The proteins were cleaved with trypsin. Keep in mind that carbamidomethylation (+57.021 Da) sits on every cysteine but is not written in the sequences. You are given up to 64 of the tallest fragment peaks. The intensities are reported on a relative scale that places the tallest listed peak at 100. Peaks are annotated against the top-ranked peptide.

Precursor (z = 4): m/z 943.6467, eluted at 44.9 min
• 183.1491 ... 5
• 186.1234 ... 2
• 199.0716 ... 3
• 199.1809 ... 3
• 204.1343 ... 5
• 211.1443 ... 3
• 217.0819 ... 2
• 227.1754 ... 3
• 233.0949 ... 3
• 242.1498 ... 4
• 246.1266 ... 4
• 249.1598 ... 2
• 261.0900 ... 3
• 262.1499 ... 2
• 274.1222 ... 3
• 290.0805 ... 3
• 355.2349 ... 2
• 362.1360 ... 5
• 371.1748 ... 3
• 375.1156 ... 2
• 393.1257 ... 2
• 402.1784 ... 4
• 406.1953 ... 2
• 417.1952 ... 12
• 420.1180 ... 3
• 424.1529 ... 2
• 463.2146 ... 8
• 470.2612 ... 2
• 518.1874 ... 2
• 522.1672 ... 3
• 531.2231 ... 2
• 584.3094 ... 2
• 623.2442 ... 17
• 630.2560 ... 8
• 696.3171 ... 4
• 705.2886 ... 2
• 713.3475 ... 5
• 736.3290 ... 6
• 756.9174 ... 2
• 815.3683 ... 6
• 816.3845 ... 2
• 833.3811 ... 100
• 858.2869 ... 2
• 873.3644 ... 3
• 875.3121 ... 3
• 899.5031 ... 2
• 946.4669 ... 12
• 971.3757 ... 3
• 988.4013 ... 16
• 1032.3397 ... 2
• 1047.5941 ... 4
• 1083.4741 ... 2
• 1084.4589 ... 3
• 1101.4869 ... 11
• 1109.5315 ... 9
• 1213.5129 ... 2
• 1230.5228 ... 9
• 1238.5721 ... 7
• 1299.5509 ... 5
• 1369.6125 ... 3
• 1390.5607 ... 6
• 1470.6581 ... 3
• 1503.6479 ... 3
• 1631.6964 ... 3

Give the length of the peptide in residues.
31 residues.

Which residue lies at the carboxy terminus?
Lysine, written K.

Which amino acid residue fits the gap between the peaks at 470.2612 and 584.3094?
Gap: 114.0482 | Match: asparagine (N) | Residue mass: 114.0429

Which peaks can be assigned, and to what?
183.1491,IP-28 internal
186.1234,y2-18
199.0716,SE-18 internal
199.1809,a2
204.1343,y2
211.1443,IP internal
217.0819,SE internal
227.1754,b2
233.0949,TM internal
242.1498,LQ internal
246.1266,CL-28 internal
261.0900,EM internal
274.1222,CL internal
290.0805,EC internal
355.2349,b3
362.1360,TME internal
371.1748,PLC internal
375.1156,MCT-18 internal
393.1257,MCT internal
402.1784,CLQ internal
406.1953,y4
417.1952,y8^2
420.1180,CGSD internal
424.1529,MEY internal
463.2146,y5
470.2612,b4
518.1874,ECDI internal
522.1672,EMCT internal
531.2231,ECLQ internal
584.3094,b5
623.2442,y6
630.2560,PLCGSD internal
696.3171,b6-17
713.3475,b6
736.3290,y7
815.3683,y8-18
833.3811,y8
946.4669,y9
971.3757,b8-17
988.4013,b8
1083.4741,b9-18
1084.4589,b9-17
1101.4869,b9
1109.5315,y10
1213.5129,b10-17
1230.5228,b10
1238.5721,y11
1369.6125,y12
1390.5607,b11
1470.6581,y13
1503.6479,b12
1631.6964,b13

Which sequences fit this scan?
ILQDNECDIECLQYSEMCTMEYIPLCGSDGK [confident]

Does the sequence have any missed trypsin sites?
Zero.